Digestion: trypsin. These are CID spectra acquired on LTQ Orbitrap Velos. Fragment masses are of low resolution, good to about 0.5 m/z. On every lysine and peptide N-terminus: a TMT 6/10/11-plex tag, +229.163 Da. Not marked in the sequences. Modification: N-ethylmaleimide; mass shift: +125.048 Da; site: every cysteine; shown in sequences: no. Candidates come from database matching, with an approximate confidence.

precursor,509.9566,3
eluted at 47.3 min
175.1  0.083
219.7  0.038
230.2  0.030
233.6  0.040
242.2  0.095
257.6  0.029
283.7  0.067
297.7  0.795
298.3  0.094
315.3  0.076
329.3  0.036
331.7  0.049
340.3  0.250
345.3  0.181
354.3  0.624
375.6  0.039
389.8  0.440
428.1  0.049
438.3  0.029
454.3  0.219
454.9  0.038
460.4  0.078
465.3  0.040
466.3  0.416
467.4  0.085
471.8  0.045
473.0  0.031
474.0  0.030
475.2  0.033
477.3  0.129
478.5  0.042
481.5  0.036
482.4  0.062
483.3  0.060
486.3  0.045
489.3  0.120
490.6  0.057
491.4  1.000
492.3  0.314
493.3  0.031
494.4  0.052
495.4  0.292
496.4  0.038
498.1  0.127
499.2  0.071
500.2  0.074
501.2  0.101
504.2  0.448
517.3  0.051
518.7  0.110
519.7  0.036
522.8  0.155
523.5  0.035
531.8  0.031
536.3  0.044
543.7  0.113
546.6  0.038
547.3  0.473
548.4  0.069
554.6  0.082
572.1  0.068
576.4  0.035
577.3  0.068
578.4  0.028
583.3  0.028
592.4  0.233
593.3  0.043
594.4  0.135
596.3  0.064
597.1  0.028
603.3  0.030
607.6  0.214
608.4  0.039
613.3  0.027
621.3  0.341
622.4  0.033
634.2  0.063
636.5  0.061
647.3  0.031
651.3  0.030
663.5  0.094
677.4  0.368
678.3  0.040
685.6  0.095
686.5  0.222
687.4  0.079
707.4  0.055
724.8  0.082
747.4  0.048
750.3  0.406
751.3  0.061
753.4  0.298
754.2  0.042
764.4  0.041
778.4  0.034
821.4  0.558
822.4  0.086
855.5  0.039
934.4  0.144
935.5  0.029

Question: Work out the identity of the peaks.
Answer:
- y1, 175.1
- y3, 345.3
- y5, 621.3
- y6, 750.3
- y7, 821.4
- y8, 934.4
- y9^2, 531.8
- b1, 329.3
- b2, 466.3
- b3, 594.4
- b3^2, 297.7
- b4, 707.4
- b4^2, 354.3
- b5, 778.4
- b5^2, 389.8
- b6^2, 454.3
- b7^2, 518.7
- b8^2, 592.4
- b10^2, 677.4
- y9-H2O^2, 522.8
- b3-NH3, 577.3
- a2, 438.3
- parent-H2O^3, 504.2
- b2 M+1, 467.4
- b3-NH3 M+1, 578.4
- y5 M+1, 622.4
- y6 M+1, 751.3
- y7 M+1, 822.4
- y8 M+1, 935.5

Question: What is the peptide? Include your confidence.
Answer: VHQLAEEFGLR
Probability: 99%
Competing matches: none found

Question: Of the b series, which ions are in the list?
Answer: b1, b2, b3, b4, b5, b6, b7, b8 and b10.

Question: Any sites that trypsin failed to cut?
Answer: No.

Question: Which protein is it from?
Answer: DNA-binding protein SMUBP-2 (Ighmbp2, P40694), residues 756 to 766.